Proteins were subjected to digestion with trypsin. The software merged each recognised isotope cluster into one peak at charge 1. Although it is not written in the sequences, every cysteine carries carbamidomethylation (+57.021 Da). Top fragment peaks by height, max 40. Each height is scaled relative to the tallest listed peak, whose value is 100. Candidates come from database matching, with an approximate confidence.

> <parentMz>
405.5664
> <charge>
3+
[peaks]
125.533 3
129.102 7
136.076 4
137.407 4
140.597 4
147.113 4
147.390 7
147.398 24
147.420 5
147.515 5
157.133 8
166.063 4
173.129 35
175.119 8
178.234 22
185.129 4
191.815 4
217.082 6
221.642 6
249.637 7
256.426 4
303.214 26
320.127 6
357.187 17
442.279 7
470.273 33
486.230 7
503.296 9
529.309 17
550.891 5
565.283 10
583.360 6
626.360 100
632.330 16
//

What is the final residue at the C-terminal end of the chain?
Lysine (K).

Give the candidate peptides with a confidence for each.
ARELLEAERK - 99%

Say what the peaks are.
147.113: y1, 303.214: y2, 503.296: y4, 632.330: y5, 357.187: b3, 470.273: b4, 583.360: b5, 129.102: y1-H2O, 442.279: a4, 486.230: internal EAER